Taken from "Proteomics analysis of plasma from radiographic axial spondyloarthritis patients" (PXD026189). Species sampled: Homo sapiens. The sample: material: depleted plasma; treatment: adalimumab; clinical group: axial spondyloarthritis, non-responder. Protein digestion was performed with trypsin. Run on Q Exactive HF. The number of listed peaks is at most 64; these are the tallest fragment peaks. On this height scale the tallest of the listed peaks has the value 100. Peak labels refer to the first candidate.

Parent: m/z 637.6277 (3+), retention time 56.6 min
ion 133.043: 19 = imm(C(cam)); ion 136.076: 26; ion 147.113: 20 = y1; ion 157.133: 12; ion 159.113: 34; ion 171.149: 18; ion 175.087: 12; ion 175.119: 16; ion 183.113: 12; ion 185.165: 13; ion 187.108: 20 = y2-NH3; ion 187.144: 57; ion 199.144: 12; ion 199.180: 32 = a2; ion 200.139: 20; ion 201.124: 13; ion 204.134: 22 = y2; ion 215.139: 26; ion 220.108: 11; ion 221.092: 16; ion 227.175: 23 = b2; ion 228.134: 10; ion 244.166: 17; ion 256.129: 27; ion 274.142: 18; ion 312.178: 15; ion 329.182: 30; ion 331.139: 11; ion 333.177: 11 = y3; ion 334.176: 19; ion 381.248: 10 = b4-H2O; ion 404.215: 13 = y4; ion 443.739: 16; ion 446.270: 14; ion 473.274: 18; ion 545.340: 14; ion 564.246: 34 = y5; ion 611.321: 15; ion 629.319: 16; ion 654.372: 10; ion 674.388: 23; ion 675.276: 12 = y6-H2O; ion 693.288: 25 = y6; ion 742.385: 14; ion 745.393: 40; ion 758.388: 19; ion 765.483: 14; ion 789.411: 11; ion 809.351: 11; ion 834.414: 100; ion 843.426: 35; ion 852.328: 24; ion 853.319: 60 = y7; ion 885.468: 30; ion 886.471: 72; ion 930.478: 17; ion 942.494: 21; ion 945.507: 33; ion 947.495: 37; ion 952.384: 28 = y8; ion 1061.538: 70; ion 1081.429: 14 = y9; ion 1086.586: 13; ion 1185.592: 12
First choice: LLATLC[Carbamidomethyl]SAEVC[Carbamidomethyl]Q[Deamidated]C[Carbamidomethyl]AEGK
Confidence: almost certain
PTMs: carbamidomethylation on C6, carbamidomethylation on C11, deamidation on Q12 and carbamidomethylation on C13
Matched intensity: 23%
Cleavages seen: 10 of 16
Observed mass: 1909.861 Da